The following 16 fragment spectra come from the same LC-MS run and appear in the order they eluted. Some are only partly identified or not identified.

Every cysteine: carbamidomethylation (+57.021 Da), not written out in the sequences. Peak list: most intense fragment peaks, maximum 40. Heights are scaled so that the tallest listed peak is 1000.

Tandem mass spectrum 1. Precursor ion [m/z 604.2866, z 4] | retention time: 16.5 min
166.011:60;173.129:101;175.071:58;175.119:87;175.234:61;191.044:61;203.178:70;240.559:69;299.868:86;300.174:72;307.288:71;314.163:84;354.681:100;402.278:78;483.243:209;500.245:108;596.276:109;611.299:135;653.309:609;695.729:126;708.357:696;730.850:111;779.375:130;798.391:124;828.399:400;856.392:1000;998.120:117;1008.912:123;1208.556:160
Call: unidentified
Observed mass: 2413.117 Da

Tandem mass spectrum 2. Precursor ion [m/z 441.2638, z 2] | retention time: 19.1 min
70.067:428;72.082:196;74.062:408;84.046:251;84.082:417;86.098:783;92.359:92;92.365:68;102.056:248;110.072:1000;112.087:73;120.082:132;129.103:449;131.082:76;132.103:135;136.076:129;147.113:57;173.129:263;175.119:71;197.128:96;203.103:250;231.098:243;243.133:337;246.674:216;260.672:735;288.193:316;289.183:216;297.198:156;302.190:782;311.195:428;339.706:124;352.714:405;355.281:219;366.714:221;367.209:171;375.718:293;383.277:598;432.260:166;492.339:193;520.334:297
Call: unknown
Observed mass: 880.513 Da

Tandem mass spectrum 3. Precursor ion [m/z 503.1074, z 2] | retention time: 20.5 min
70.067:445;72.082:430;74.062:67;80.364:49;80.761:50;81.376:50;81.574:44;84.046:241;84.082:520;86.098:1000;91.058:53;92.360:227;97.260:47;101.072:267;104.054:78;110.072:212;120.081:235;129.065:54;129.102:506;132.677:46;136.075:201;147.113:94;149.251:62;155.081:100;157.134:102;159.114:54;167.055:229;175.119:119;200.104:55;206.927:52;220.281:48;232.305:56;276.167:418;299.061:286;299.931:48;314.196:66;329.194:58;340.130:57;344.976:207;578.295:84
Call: unassigned
Observed mass: 1004.200 Da

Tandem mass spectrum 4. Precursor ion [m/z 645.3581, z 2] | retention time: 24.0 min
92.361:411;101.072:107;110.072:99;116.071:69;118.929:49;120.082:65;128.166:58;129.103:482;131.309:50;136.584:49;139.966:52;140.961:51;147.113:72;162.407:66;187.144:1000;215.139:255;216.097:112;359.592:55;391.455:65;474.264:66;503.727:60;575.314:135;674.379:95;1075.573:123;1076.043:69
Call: TLSTNVVTNVNK
How sure: 90%
Formula: C54H96N16O20; Backbone bonds with an ion: 5 of 11; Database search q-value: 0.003; From protein: Cell wall protein DAN4 isoform X2 (LOC123732923, A0ABM3EAV5); Observed mass: 1288.702 Da; Order not fixed by the main ion series: T1-L2, S3-V6, N9-N11
Marked peaks: y1 (147.113), y4 (474.264), y5 (575.314), y6 (674.379), y10 (1075.573), b2 (215.139), y1-H2O (129.103), a2 (187.144), int TN (216.097)

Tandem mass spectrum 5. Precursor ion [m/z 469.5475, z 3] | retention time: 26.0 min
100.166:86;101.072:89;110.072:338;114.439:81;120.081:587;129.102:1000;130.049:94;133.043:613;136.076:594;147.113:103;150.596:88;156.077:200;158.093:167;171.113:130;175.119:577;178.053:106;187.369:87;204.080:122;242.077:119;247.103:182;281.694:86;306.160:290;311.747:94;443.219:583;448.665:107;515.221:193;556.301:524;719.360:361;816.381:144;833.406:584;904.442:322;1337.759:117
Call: LGGDCANYLHMR
How sure: 99%
Formula: C58H91N19O18S2; Backbone bonds with an ion: 8 of 11; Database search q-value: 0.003; From protein: TRPM8 channel-associated factor homolog (LOC106580827, A0A1S3NQR7); Observed mass: 1405.621 Da; Order not fixed by the main ion series: L1-G2, G3-C5
Marked peaks: y1 (175.119), y2 (306.160), y3 (443.219), y4 (556.301), y5 (719.360), y6 (833.406), y7 (904.442), b2 (171.113), y1-NH3 (158.093), y6-NH3 (816.381), imm. H (110.072), imm. C(cam) (133.043), imm. Y (136.076)

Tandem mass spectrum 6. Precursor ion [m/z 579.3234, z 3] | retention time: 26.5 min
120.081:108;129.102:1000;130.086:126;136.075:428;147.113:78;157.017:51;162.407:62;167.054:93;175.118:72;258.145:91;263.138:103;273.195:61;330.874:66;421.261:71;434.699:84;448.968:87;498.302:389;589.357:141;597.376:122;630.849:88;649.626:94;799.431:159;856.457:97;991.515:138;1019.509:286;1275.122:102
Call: RIVEVSDGYKIVTEK
How sure: 99%
Formula: C77H130N20O25; Backbone bonds with an ion: 8 of 14; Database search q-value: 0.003; From protein: UDP-glucose 6-dehydrogenase (LOC106594447, A0ABM3ECJ3); Observed mass: 1734.948 Da; Order not fixed by the main ion series: R1-E4, S6-D7, V12-E14
Marked peaks: y1 (147.113), y5 (589.357), b4 (498.302), b5 (597.376), b7 (799.431), b8 (856.457), b9 (1019.509), b11^2 (630.849), y1-H2O (129.102), y1-NH3 (130.086), y2-H2O (258.145), a9 (991.515), imm. Y (136.075)

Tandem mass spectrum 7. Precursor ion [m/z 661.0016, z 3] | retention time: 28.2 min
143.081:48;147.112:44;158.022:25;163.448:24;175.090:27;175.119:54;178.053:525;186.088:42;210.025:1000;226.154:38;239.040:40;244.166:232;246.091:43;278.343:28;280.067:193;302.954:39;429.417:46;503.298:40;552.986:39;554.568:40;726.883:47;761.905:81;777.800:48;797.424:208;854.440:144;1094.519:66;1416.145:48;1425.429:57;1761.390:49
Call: AAMNAAEQFIREKNYPK
How sure: 90%
Formula: C87H137N25O26S; Backbone bonds with an ion: 6 of 16; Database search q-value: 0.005; From protein: Gelsolin (LOC106584171, A0A1S3PAL0); Observed mass: 1979.983 Da; Order not fixed by the main ion series: A6-Y15
Marked peaks: y1 (147.112), y2 (244.166), y12^2 (761.905), y13^2 (797.424), y14^2 (854.440), b2 (143.081), y2-H2O (226.154)

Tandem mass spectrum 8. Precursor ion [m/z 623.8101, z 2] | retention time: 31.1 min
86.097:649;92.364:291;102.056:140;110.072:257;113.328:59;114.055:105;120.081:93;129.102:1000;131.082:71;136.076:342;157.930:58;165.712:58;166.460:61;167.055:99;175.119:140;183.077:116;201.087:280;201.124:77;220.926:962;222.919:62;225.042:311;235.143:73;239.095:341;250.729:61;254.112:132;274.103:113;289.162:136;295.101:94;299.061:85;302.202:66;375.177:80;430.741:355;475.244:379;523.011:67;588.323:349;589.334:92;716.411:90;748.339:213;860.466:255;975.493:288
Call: (ac)-ASADGSKLWGGR
How sure: 98%
Formula: C53H83N17O18; Backbone bonds with an ion: 9 of 11; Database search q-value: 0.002; From protein: Argininosuccinate lyase (asl, A0A1S3RHA0); Observed mass: 1245.606 Da; Order not fixed by the main ion series: G5-S6
Marked peaks: y1 (175.119), y3 (289.162), y4 (475.244), y5 (588.323), y6 (716.411), y8 (860.466), y8^2 (430.741), y9 (975.493), b1 (114.055), b2 (201.087), b2-H2O (183.077), b3-H2O (254.112), int SAD (274.103), imm. L/I (86.097)

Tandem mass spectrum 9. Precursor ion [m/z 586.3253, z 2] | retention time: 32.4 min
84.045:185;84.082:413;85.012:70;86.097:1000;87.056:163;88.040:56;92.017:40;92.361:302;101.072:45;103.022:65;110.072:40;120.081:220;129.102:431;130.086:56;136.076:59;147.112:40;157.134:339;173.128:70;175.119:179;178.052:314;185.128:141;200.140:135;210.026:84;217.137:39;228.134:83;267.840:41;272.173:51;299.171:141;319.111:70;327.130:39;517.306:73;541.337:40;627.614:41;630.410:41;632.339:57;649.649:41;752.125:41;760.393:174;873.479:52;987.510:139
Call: ALNLQDTLQR
How sure: 95%
Formula: C49H86N16O17; Backbone bonds with an ion: 6 of 9; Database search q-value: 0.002; From protein: DNAation factor subunit alpha isoform X1 (dffa, A0A1S3ME01); Observed mass: 1170.636 Da; Order not fixed by the main ion series: A1-L2, T7-Q9
Marked peaks: y1 (175.119), y4 (517.306), y5 (632.339), y6 (760.393), y7 (873.479), b2 (185.128), b3 (299.171), a2 (157.134), int LN-CO (200.140), int LN (228.134), imm. Q-NH3 (84.045), imm. L/I (86.097), imm. N (87.056), imm. D (88.040), imm. Q (101.072)

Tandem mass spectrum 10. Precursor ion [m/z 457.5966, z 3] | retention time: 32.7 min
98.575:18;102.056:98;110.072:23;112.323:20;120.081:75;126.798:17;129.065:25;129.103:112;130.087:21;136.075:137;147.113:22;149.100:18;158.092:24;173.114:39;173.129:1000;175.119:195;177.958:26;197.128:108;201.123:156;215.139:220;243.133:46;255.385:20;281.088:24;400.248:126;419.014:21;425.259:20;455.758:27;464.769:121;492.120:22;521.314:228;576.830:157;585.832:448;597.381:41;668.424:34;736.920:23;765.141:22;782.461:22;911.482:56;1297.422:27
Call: SLEIENAGLRLR
How sure: 90%
Formula: C58H103N19O19; Backbone bonds with an ion: 5 of 11; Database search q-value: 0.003; From protein: Lamin-A-like (LOC106605311, A0A1S3RVF7); Observed mass: 1369.768 Da; Order not fixed by the main ion series: S1-L2, N6-L11
Marked peaks: y1 (175.119), y7^2 (400.248), y8^2 (464.769), y9^2 (521.314), y10^2 (585.832), b2 (201.123), y1-NH3 (158.092), y5-NH3 (597.381), y6-NH3 (668.424), y7-NH3 (782.461), y10-H2O^2 (576.830), a2 (173.129), int AG (129.065), int LE-CO (215.139), int LE (243.133), imm. E (102.056)

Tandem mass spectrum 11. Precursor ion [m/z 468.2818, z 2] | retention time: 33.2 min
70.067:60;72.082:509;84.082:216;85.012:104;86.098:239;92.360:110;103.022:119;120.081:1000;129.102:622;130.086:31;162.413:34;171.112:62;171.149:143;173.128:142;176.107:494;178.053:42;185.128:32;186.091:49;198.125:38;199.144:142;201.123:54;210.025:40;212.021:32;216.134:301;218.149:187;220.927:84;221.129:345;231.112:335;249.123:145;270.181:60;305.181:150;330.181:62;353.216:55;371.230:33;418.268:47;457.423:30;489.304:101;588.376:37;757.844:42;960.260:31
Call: FTVVALSKA
How sure: 98%
Formula: C44H74N10O12; Backbone bonds with an ion: 6 of 8; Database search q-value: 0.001; From protein: Ubiquitin carboxyl-terminal hydrolase (UCHL3, B9EPR5); Observed mass: 934.549 Da; Order not fixed by the main ion series: F1-T2, K8-A9
Marked peaks: y2 (218.149), y3 (305.181), y4 (418.268), y5 (489.304), y6 (588.376), b2 (249.123), y2-NH3 (201.123), b2-H2O (231.112), b3-H2O (330.181), a2 (221.129), int VA (171.112), int VV-CO (171.149), int AL (185.128), int SK-H2O (198.125), int VV (199.144), int SK (216.134), int VVA (270.181), int TVVA (371.230), imm. V (72.082), imm. K-NH3 (84.082), imm. L/I (86.098), imm. F (120.081)

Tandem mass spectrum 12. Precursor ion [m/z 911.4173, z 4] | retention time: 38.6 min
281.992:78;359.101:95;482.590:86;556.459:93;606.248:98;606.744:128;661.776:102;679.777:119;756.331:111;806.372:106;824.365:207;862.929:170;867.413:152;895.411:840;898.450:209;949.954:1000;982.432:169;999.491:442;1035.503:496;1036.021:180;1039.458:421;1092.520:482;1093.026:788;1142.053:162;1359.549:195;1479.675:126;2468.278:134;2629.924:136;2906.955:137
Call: no peptide assigned
Observed mass: 3641.640 Da

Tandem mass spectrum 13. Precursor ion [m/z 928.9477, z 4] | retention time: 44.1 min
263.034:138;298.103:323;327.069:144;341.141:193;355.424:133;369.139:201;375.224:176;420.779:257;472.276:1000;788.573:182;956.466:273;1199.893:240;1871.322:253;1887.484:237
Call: (pyro)-QEGAQYVSHGATGKGNDQIRFELTCYALYPEVK
How sure: 60%
Observed mass: 3711.762 Da
Marked peaks: y3 (375.224), y4 (472.276), y25^3 (956.466), b3 (298.103), b4 (369.139)

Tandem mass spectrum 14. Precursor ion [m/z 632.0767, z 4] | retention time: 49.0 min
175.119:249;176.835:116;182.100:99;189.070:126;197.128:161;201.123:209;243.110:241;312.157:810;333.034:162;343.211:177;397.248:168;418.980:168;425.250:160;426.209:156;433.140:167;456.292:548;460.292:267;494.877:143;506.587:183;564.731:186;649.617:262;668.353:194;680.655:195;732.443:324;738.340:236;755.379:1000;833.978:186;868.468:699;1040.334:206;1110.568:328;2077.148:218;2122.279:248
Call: GMEDVKALFPVDINQLSENHLR
How sure: 90%
Formula: C110H177N31O35S; Backbone bonds with an ion: 7 of 21; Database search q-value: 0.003; Observed mass: 2524.278 Da; Order not fixed by the main ion series: G1-M2, E3-D4, V5-I13, N14-Q15, E18-L21
Marked peaks: y1 (175.119), y5 (668.353), y6 (755.379), y7 (868.468), y9 (1110.568), b2 (189.070), b4 (433.140), int PVD (312.157), int KALF (460.292)

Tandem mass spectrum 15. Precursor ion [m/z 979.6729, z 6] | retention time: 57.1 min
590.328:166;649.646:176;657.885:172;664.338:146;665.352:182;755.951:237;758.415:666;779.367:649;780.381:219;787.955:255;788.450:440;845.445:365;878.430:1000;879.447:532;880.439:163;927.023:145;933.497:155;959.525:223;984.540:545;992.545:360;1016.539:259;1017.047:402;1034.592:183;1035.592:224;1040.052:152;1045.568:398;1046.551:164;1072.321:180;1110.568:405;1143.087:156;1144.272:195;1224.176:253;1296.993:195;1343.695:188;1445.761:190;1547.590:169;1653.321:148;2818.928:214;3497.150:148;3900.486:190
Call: no confident match
Observed mass: 5871.994 Da

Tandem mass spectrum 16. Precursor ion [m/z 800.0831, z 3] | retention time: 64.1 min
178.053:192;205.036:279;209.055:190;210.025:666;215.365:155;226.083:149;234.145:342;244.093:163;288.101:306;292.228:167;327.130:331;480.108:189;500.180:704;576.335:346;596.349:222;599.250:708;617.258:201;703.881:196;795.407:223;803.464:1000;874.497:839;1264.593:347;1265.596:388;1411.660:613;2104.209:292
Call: (ac)-MNETVISFGKDFLAGGISAAISK
How sure: 90%
Formula: C107H172N26O34S; Backbone bonds with an ion: 8 of 22; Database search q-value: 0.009; Observed mass: 2397.227 Da; Order not fixed by the main ion series: M1-N2, E3-V5, I6-D11, G15-I17, S18-I21, S22-K23
Marked peaks: y2 (234.145), y6 (576.335), y9 (803.464), y10 (874.497), b2 (288.101), b5 (617.258), b11 (1264.593), b12 (1411.660), b4-H2O (500.180), b5-H2O (599.250), int NE-H2O (226.083), int NE (244.093), b11 isotope (1265.596)

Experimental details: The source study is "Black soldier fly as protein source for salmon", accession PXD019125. The analysed material came from Salmo salar. The sample: material: skin mucus; time: 7 weeks of feeding. Proteins were cut into peptides with trypsin. Fragmentation was carried out by HCD, with Q Exactive as the instrument.